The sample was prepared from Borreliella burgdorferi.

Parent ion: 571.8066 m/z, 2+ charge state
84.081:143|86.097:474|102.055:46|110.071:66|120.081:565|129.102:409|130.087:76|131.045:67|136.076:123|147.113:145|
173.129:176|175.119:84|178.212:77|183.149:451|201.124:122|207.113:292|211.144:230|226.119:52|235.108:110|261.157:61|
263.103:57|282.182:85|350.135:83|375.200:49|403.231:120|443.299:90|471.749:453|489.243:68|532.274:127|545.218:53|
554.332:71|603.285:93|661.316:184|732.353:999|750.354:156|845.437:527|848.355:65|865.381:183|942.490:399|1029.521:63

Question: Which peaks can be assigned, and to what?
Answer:
147.113: y1
261.157: y2
403.231: y4
732.353: y7
845.437: y8
129.102: y1-H2O
130.087: y1-NH3
84.081: immonium K-NH3
86.097: immonium L/I

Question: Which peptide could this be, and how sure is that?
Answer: (+42.01)-RVLVN(+0.98)N(+0.98)AANK
Probability correct: 0.85

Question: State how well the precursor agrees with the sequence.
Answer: Error -9.2 ppm vs. calculated m/z 571.8118.

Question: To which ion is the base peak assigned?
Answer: Identity of m/z 732.353: y7 - the last 7 residues (VNNAANK), charge 1+.